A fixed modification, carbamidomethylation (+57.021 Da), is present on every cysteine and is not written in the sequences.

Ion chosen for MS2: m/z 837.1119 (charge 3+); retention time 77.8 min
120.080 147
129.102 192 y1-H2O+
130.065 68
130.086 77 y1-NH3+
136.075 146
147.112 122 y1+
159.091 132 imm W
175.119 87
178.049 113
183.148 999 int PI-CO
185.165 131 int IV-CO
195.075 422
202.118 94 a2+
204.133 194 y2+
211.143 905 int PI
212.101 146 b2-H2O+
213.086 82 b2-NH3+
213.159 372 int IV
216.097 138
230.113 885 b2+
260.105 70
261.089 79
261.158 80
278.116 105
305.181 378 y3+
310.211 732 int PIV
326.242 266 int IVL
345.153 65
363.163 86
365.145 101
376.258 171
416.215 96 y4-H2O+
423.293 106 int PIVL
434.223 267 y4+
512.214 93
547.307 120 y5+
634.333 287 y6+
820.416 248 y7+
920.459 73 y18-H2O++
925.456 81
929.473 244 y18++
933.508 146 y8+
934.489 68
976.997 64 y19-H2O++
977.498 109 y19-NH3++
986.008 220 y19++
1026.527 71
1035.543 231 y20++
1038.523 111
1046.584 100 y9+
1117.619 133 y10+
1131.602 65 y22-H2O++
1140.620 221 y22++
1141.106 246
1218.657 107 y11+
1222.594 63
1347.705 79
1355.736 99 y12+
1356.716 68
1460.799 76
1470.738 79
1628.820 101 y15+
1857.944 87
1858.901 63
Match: TQPIVLGTASADHTALLWSIETGK
Chance of being right: 0.99
PTMs: none
Theoretical neutral mass: 2508.3224 Da
Precursor mass error: -3.4 ppm
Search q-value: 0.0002
From protein: WD repeat-containing protein 37 (Wdr37, Q8CBE3)
Location: 167-190
Organism: Mus musculus

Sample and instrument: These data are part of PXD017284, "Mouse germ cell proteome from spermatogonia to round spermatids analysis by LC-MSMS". Source species: Mus musculus. Experimental condition: material: male germ cells; fraction: fraction 4. The sample was digested using trypsin. Acquisition: HCD on Q Exactive HF.